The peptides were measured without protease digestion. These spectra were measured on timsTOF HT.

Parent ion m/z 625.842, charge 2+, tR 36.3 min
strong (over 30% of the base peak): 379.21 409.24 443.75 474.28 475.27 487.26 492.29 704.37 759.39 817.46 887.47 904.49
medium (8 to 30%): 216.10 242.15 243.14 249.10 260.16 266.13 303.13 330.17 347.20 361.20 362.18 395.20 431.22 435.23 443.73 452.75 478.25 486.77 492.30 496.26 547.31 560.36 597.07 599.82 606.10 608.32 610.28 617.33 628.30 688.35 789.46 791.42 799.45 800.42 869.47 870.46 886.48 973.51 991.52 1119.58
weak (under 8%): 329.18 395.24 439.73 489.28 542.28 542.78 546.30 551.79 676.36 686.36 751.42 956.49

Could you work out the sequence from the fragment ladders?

The precursor at m/z 625.842 with charge 2+ has a neutral mass of 1249.669 Da.

Reading from the C-terminal end, the y series starts at water plus a proton (19.018):
y2 260.16: +241.14 = a gap consistent with L/I + Q
y3 347.20: +87.04 = S
y5 547.31: +200.11 = a gap consistent with L/I + S, or T + V
y7 759.39: +212.08 = a gap consistent with D + P
From the final y ion to the whole peptide (MH+): 491.29 = an unread stretch

The b ladder begins at 1.007 (a proton) and is read from the N-terminus:
b2 266.13: +265.12 = a gap consistent with H + Q
b3 379.21: +113.08 = L/I
b4 492.29: +113.08 = L/I
b6 704.37: +212.08 = a gap consistent with D + P
b7 817.46: +113.09 = L/I
b8 904.49: +87.03 = S
b9 991.52: +87.03 = S
b10 1119.58: +128.06 = Q
From the end of the b ladder to the whole peptide (MH+, less water): 113.09 = L/I

Putting the steps together: [265.12 Da]LL[212.08 Da]LSSQL. This is not a full sequence. L = Leu or Ile.

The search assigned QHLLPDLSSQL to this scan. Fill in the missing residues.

265.12 = QH (calculated 265.117)
212.08 = PD (calculated 212.080)
Whole peptide: calculated 1249.667 Da, measured 1249.669.

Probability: 99%
Matched peaks: {"internal SQ": 216.10, "y2-18": 242.15, "y2-17": 243.14, "b2-17": 249.10, "y2": 260.16, "b2": 266.13, "internal SSQ": 303.13, "y3-18": 329.18, "y3-17": 330.17, "y3": 347.20, "b3-18": 361.20, "b3-17": 362.18, "b3": 379.21, "b7^2+": 409.24, "b8-18^2+": 443.75, "b8^2+": 452.75, "b4-18": 474.28, "b4-17": 475.27, "b9-18^2+": 487.26, "b4": 492.29, "b9^2+": 496.26, "y5": 547.31, "prec-17^2+": 617.33, "internal PDLSSQ": 628.30, "b6-18": 686.36, "b6": 704.37, "y7": 759.39, "a7": 789.46, "b7-18": 799.45, "b7-17": 800.42, "b7": 817.46, "b8-18": 886.48, "b8-17": 887.47, "b8": 904.49, "b9-18": 973.51, "b9": 991.52, "b10": 1119.58}